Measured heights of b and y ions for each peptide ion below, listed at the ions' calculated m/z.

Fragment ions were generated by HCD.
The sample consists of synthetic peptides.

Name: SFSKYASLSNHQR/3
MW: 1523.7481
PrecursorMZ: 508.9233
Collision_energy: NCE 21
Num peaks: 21
175.12 5 y1
220.62 4 y3++
235.11 21 b2
277.64 4 y4++
303.18 6 y2
321.16 11 y5++
322.14 4 b3
421.22 4 y7++
440.24 14 y3
456.74 7 y8++
486.25 6 b9++
538.27 21 y9++
554.28 10 y4
602.32 15 y10++
611.80 7 b11++
641.31 17 y5
645.83 100 y11++
675.83 4 b12++
719.37 4 y12++
771.37 8 b7
884.45 3 b8

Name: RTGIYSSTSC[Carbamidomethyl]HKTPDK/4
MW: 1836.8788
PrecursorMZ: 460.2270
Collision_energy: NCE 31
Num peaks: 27
147.11 13 y1
258.16 1 b2
262.14 3 y2
296.17 1 b5++
315.18 28 b3
339.68 2 b6++
358.51 1 y9+++
359.19 18 y3
363.20 1 y6++
387.52 1 y10+++
416.53 1 y11+++
428.26 100 b4
443.22 4 y7++
477.24 1 b9++
486.73 9 y8++
537.26 16 y9++
580.77 28 y10++
588.34 4 y5
591.32 57 b5
624.29 41 y11++
678.36 3 b6
705.82 6 y12++
725.39 4 y6
765.39 1 b7
885.42 2 y7
972.46 2 y8
1073.50 1 y9

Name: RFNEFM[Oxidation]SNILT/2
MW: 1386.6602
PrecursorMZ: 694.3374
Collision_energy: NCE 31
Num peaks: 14
120.07 3 y1
233.15 27 y2
347.67 7 b5++
418.22 4 b3
421.19 33 b6++
464.70 6 b7++
521.72 8 b8++
547.26 16 b4
578.27 50 b9++
694.33 100 b5
841.37 27 b6
928.40 7 b7
1042.44 60 b8
1155.53 53 b9

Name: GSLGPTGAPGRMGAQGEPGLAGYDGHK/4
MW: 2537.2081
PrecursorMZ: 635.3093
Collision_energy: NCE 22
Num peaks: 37
145.06 2 b2
147.11 1 y1
258.14 4 b3
315.17 26 b4
338.66 1 y6++
341.19 1 y3
374.17 6 y7++
430.72 1 y8++
456.22 1 y4
467.22 1 y14+++
507.75 25 y10++
513.27 3 b6
570.28 2 b13++
570.29 2 b7
619.28 3 y5
633.30 32 y19+++
641.33 5 b8
656.98 6 y20+++
675.99 19 y21+++
676.30 28 y6
698.34 1 b16++
709.67 5 y22+++
728.84 1 y15++
742.02 100 y23+++
747.34 10 y7
761.03 61 y24+++
762.86 8 b17++
794.36 1 y16++
795.40 1 b10
798.73 5 y25+++
839.90 7 b19++
896.44 3 b20++
917.45 1 y9
949.45 6 y19++
1013.48 3 y21++
1014.50 7 y10
1064.01 1 y22++

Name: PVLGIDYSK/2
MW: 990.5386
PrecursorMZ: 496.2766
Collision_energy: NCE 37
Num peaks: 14
147.11 25 y1
197.13 100 b2
234.14 56 y2
310.21 8 b3
367.23 8 b4
397.21 71 y3
398.22 7 y7++
480.32 1 b5
512.24 48 y4
595.34 5 b6
625.32 11 y5
682.34 59 y6
795.42 85 y7
894.49 24 y8

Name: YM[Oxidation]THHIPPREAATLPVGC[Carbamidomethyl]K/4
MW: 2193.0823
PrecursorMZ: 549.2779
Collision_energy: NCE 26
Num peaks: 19
147.11 9 y1
280.65 78 y5++
307.14 3 y2
337.19 3 y6++
343.64 12 b5++
364.16 13 y3
400.18 16 b6++
463.23 14 y4
465.92 5 y13+++
507.91 9 b13+++
560.29 83 y5
628.67 13 y17+++
677.68 9 y18+++
686.27 22 b5
698.37 100 y13++
710.84 9 b12++
761.37 64 b13++
799.36 10 b6
817.91 34 b14++

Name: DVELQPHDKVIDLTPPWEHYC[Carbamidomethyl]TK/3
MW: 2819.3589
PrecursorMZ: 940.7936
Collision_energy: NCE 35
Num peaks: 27
147.11 8 y1
215.10 63 b2
248.16 12 y2
344.15 99 b3
408.19 20 y3
457.23 26 b4
512.22 4 y7++
560.75 39 y8++
571.25 20 y4
581.30 5 b10++
585.29 6 b5
609.27 100 y9++
695.35 4 b12++
708.31 30 y5
802.42 2 b14++
837.36 14 y6
934.43 6 b8
1023.44 14 y7
1062.52 7 b9
1070.02 2 y17++
1118.55 6 y18++
1120.49 33 y8
1161.59 6 b10
1217.54 64 y9
1274.67 3 b11
1318.59 5 y10
1389.70 4 b12

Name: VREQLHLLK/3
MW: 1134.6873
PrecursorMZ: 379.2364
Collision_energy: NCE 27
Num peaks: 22
147.11 20 y1
255.67 13 y4++
256.18 6 b2
257.14 4 b4++
260.20 10 y2
312.22 2 y5++
313.68 1 b5++
373.28 17 y3
376.24 1 y6++
382.21 100 b6++
385.22 5 b3
438.76 37 b7++
440.77 1 y7++
495.30 7 b8++
510.34 14 y4
513.28 29 b4
518.82 3 y8++
623.42 2 y5
626.36 31 b5
751.48 1 y6
763.42 13 b6
876.51 2 b7

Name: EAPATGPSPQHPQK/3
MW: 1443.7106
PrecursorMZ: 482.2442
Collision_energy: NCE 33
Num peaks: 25
147.11 16 y1
201.09 20 b2
255.15 5 y4++
275.17 7 y2
298.14 2 b3
367.70 52 y6++
369.18 2 b4
372.22 100 y3
411.22 9 y7++
459.74 58 y8++
470.22 1 b5
488.25 86 y9++
509.28 26 y4
527.25 2 b6
538.78 75 y10++
574.30 39 y11++
622.82 31 y12++
637.34 9 y5
658.34 1 y13++
734.39 81 y6
821.43 24 y7
918.48 17 y8
975.50 16 y9
1076.55 13 y10
1147.59 3 y11

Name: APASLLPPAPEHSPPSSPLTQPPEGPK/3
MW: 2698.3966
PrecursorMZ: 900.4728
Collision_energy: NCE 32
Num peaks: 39
147.11 1 y1
169.10 16 b2
240.13 7 b3
244.17 5 y2
301.19 11 y3
327.17 9 b4
430.23 1 y4
440.25 20 b5
527.28 6 y5
532.29 1 y10++
553.33 19 b6
624.34 70 y6
650.39 1 b7
667.85 2 y13++
716.38 35 y14++
752.39 3 y7
818.48 1 b9
828.42 2 y16++
853.44 4 y8
941.47 10 y18++
966.53 1 y9
976.99 2 y19++
1025.52 7 y20++
1063.58 11 y10
1074.04 100 y21++
1130.58 7 y22++
1150.61 2 y11
1181.63 1 b12
1187.13 1 y23++
1230.64 2 y24++
1237.64 2 y12
1266.16 2 y25++
1268.66 4 b13
1334.70 5 y13
1431.75 21 y14
1518.78 5 y15
1636.83 1 b17
1655.84 2 y16
1881.93 1 y18

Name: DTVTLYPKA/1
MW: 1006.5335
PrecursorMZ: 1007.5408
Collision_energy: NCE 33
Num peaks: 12
217.08 13 b2
218.15 26 y2
315.20 100 y3
316.15 13 b3
417.20 54 b4
478.27 34 y4
530.28 13 b5
591.35 4 y5
692.40 4 y6
693.35 4 b6
791.47 1 y7
892.51 2 y8

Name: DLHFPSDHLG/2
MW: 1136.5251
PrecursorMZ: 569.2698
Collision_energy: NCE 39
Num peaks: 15
189.12 8 y2
229.12 4 b2
326.18 14 y3
349.17 6 b6++
366.18 100 b3
441.21 3 y4
475.21 3 b8++
513.25 24 b4
528.24 3 y5
625.29 28 y6
697.33 6 b6
772.36 8 y7
812.36 13 b7
909.42 1 y8
949.42 1 b8